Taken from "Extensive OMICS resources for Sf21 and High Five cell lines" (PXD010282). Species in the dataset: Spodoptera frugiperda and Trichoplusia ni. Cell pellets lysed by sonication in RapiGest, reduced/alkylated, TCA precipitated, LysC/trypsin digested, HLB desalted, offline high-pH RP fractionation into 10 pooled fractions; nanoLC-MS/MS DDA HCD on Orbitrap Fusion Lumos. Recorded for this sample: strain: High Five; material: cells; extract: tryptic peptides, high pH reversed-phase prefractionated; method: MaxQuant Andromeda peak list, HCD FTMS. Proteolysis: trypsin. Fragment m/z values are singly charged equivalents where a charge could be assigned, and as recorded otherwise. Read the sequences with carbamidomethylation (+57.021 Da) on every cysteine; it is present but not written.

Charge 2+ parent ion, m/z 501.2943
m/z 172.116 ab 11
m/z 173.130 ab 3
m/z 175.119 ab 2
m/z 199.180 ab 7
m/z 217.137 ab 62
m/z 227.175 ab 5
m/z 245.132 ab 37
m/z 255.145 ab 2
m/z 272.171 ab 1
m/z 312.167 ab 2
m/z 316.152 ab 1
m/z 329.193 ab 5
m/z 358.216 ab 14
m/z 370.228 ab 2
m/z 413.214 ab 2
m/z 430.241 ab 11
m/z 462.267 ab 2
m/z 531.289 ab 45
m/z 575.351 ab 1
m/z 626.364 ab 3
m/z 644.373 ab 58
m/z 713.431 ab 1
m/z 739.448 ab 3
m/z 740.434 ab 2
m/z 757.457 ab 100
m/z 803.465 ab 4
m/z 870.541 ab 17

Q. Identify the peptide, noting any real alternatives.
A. MLLLTTGPR, very strong

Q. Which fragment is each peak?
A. 757.457 y7, 217.137 a2, 644.373 y6, 531.289 y5, 245.132 b2, 870.541 y8, 358.216 b3, 430.241 y4, 199.180 int. LL-CO, 227.175 int. LL, 329.193 y3, 626.364 y6-H2O, 739.448 y7-H2O, 312.167 y3-NH3, 255.145 y2-NH3, 370.228 y7-H2O²⁺, 740.434 y7-NH3, 413.214 y4-NH3, 175.119 y1, 272.171 y2

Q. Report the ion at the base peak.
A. The peak at m/z 757.457 belongs to y7, i.e. the last 7 residues (LLTTGPR), charge 1+.

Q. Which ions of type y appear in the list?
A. y1, y2, y3, y4, y5, y6, y7 and y8.

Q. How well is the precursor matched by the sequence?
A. A theoretical m/z of 501.2942 puts the error at +0.1 ppm.

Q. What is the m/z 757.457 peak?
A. The annotation at m/z 757.457 is y7, which stands for the last 7 residues (LLTTGPR), charge 1+.